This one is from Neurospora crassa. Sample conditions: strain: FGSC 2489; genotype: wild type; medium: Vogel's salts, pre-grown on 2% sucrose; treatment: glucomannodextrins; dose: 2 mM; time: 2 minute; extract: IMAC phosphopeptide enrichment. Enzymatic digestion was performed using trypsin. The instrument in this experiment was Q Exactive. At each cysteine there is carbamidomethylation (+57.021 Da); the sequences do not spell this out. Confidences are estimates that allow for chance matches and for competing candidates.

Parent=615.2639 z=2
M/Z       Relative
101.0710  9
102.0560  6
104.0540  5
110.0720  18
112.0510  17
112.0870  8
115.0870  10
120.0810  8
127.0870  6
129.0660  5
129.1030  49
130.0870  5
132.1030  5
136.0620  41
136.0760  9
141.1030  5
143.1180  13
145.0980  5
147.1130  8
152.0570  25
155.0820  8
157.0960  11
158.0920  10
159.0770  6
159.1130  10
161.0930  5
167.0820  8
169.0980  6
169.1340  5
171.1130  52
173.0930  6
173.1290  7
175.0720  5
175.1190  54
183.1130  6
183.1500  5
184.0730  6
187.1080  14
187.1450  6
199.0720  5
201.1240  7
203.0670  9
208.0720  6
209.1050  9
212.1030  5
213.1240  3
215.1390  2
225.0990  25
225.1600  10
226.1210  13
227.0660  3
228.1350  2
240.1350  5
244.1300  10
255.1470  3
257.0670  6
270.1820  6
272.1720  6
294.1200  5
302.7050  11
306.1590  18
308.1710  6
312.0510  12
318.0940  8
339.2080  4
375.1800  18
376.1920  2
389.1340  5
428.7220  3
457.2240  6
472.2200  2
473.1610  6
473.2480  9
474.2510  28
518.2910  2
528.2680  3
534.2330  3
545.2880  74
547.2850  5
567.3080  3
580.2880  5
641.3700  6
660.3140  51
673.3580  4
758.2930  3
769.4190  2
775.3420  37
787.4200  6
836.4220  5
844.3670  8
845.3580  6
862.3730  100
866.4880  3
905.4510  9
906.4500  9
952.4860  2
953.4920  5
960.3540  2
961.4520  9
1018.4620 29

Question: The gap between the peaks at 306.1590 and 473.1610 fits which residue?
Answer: The spacing of 167.0020 matches serine (S) with phosphorylation, whose residue mass is 166.9984.

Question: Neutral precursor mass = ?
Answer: Result 1228.513 Da; calc: (m/z − 1.00728) × 2.

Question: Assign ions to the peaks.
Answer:
m/z 175.12: y1
m/z 306.16: y2
m/z 473.16: y3
m/z 758.29: y6
m/z 960.35: y8
m/z 171.11: b2
m/z 270.18: b3
m/z 158.09: y1-NH3
m/z 375.18: y3-H3PO4
m/z 474.25: y4-H3PO4
m/z 545.29: y5-H3PO4
m/z 660.31: y6-H3PO4
m/z 775.34: y7-H3PO4
m/z 862.37: y8-H3PO4
m/z 961.45: y9-H3PO4
m/z 1018.46: y10-H3PO4
m/z 339.21: b4-H2O
m/z 143.12: a2
m/z 129.10: int. GV-CO
m/z 157.10: int. GV
m/z 159.11: int. VS-CO
m/z 169.10: int. VS-H2O
m/z 175.07: int. SD-CO
m/z 187.11: int. VS
m/z 203.07: int. SD
m/z 226.12: int. GVS-H2O
m/z 244.13: int. GVS
m/z 318.09: int. SDD
m/z 389.13: int. SDDA
m/z 104.05: immonium M
m/z 112.09: immonium R-NH3

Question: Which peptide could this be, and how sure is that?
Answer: LGVSDDAVS(+79.97)MR [99%]

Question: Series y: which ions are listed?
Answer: y1, y2, y3, y6 and y8.

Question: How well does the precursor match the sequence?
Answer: Compared with the calculated m/z (615.2652), the error amounts to -2.2 ppm.

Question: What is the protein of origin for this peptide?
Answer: Uncharacterized protein (NCU06926, Q7S3C7), residues 8 to 18.